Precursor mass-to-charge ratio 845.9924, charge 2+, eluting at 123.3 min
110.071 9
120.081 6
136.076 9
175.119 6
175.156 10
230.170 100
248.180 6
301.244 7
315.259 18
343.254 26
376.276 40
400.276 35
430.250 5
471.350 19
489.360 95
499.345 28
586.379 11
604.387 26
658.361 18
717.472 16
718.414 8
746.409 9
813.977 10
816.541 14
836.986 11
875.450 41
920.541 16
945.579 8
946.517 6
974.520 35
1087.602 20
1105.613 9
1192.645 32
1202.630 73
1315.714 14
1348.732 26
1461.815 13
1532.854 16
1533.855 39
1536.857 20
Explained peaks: 230.170 (tag ion) | 315.259 (a1) | 343.254 (b1) | 376.276 (y1) | 400.276 (b2) | 471.350 (a3) | 489.360 (y2) | 499.345 (b3) | 586.379 (b4) | 604.387 (y3) | 717.472 (y4) | 718.414 (a5) | 746.409 (b5) | 816.541 (y5) | 836.986 (precursor-H2O(2+)) | 875.450 (b6) | 945.579 (y6) | 946.517 (a7) | 974.520 (b7) | 1087.602 (b8) | 1105.613 (y7) | 1192.645 (y8) | 1202.630 (b9) | 1315.714 (b10) | 1348.732 (y10)
Candidate peptides:
  [TMT6plex]-LGVSC[Carbamidomethyl]EVIDLK[TMT6plex] (prob. 0.99)
Molecular formula: C69[13C]8H133N15[15N]2O22S; Calculated monoisotopic mass: 1689.9741 Da; Mass error: -2.3 ppm; Bonds covered: 10 of 10; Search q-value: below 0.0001; Protein match: 3-methyl-2-oxobutanoate dehydrogenase (2-methylpropanoyl-transferring) (BCKDHB, A0ABI7XGS7); Position in protein: 331-341; Organism: Felis catus

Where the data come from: Organism: Felis catus. Recorded for this sample: material: kidney medulla. enzyme=trypsin. Source instrument: Orbitrap Fusion Lumos.